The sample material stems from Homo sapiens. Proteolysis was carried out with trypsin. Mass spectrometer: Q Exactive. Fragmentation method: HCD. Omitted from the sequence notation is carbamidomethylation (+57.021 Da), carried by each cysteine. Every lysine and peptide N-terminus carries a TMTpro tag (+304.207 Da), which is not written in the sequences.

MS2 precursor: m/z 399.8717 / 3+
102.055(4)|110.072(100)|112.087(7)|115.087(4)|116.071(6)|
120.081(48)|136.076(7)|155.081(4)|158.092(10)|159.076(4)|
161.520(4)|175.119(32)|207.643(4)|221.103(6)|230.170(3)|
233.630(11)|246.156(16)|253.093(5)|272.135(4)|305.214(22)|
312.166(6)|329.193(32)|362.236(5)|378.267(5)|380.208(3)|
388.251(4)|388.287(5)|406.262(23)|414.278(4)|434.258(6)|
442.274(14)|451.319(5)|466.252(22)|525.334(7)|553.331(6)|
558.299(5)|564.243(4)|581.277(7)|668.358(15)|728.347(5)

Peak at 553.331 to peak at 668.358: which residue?
Difference 115.027, in line with aspartate (D) (residue mass 115.027).

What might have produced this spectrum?
TFDHM(ox)AR, probability 99%

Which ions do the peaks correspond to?
175.119 [y1], 246.156 [y2], 406.262 [b1], 553.331 [b2], 668.358 [b3], 158.092 [y1-NH3], 329.193 [y3-CH4SO], 466.252 [y4-CH4SO], 581.277 [y5-CH4SO], 728.347 [y6-CH4SO], 378.267 [a1], 525.334 [a2], 253.093 [int. DH], 110.072 [Imm-H], 112.087 [Imm-R-NH3], 120.081 [Imm-F], 305.214 [intact tag]